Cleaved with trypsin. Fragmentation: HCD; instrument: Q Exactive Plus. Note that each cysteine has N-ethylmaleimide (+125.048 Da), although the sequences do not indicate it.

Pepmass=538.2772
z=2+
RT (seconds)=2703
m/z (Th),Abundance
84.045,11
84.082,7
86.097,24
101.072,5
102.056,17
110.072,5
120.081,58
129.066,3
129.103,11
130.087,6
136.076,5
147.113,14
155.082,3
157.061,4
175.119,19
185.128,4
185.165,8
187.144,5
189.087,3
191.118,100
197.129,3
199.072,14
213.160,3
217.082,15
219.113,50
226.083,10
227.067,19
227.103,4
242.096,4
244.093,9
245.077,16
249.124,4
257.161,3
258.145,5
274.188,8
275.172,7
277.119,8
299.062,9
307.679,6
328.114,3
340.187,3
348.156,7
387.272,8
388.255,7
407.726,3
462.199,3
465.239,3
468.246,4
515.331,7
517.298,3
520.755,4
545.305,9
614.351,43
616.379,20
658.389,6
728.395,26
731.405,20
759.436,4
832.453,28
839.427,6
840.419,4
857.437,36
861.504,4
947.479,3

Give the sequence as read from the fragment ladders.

Precursor: m/z 538.2772; charge: 2+; neutral mass: 1074.540 Da.

The y-ion series, read from the C-terminus, with a start of 19.018 (water plus a proton):
y1 147.113: +128.095 = K
y2 275.172: +128.059 = Q
y3 388.255: +113.083 = L/I
y4 517.298: +129.043 = E
y5 614.351: +97.053 = P
y6 728.395: +114.044 = N
y7 857.437: +129.042 = E
Whole peptide (MH+) minus the last y ion: 218.11 = a gap, perhaps A + F

Reading from the N-terminal end, the b series starts at a proton (1.007):
b2 219.113: +218.106 = a gap, perhaps A + F
b3 348.156: +129.043 = E
b4 462.199: +114.043 = N

That gives [218.106 Da]ENPELQK; these steps do not settle the rest. L = Leu or Ile.

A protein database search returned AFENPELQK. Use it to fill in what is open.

AF weighs 218.106, for the gap of 218.106.
Calculated mass 1074.535 Da; observed 1074.540 Da.

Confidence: 0.99
Annotated peaks:
imm. E-H2O 84.045
imm. K-NH3 84.082
imm. L/I 86.097
imm. Q 101.072
imm. E 102.056
imm. F 120.081
y1-H2O 129.103
y1-NH3 130.087
y1 147.113
a2 191.118
b2 219.113
EN-H2O internal 226.083
PE internal 227.103
EN internal 244.093
FE-CO internal 249.124
y2-H2O 257.161
y2-NH3 258.145
y2 275.172
FE internal 277.119
y5++ 307.679
PEL internal 340.187
b3 348.156
y3 388.255
b4 462.199
PELQ internal 468.246
y4 517.298
y5 614.351
y6 728.395
y7-H2O 839.427
y7 857.437